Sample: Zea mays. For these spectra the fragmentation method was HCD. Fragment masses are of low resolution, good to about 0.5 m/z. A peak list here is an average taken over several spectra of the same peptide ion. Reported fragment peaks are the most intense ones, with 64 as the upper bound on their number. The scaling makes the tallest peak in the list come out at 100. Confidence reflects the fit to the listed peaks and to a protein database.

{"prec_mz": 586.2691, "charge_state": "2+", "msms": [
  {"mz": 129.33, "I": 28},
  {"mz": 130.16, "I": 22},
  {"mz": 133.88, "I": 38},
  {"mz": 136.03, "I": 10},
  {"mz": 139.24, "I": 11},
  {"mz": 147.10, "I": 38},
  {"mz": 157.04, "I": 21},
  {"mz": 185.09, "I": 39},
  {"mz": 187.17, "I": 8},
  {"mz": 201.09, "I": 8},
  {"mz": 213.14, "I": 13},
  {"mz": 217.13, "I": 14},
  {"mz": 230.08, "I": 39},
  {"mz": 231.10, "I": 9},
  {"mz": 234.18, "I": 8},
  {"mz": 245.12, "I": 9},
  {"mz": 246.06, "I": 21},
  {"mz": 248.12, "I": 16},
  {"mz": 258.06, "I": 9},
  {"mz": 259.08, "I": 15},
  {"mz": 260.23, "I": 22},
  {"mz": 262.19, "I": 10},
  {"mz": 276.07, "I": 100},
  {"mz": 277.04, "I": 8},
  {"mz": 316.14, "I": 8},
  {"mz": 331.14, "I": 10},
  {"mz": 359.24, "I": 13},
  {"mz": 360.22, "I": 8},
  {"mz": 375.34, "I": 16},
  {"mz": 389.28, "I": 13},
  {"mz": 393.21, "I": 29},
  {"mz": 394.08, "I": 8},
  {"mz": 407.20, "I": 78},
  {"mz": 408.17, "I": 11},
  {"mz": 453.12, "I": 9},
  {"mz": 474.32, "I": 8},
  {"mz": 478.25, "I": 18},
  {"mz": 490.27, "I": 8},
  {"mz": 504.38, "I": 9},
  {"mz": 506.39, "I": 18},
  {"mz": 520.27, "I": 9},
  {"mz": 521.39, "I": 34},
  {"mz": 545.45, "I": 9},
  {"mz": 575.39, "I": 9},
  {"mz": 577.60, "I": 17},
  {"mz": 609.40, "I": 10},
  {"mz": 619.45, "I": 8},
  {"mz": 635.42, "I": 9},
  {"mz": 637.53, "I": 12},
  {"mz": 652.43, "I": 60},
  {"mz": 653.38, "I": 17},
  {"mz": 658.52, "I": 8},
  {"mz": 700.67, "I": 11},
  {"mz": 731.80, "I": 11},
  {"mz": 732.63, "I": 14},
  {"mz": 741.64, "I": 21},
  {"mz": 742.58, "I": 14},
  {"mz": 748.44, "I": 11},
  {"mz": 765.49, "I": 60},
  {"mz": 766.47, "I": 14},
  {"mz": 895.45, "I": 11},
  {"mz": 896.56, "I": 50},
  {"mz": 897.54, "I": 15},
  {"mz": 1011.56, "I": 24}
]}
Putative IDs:
- C[Carbamidomethyl]DMLMNFLK, probability 99%
PTMs: carbamidomethylation on C1; Elemental formula: C50H82N12O14S3; Theoretical neutral mass: 1170.5236 Da; Share of listed intensity explained: 51%; Backbone bonds with an ion: 7 of 8; Order taken from the database: N6-F7
Fragment assignments:
- y1 +K, 147.10
- y2 +L, 260.23
- y4 +NF, 521.39
- y5 +M, 652.43
- y6 +L, 765.49
- y7 +M, 896.56
- y8 +D, 1011.56
- y8^2, 506.39
- b2 +C[Carbamidomethyl]D, 276.07
- b3 +M, 407.20
- b4 +L, 520.27
- y4-17, 504.38
- y5-17, 635.42
- b2-18, 258.06
- b7-17, 895.45
- a2, 248.12
- y3-18 or b3-18, 389.28
- precursor-18^2, 577.60
- b3 M+1, 408.17
- y5 M+1, 653.38
- y6 M+1, 766.47
- y7 M+1, 897.54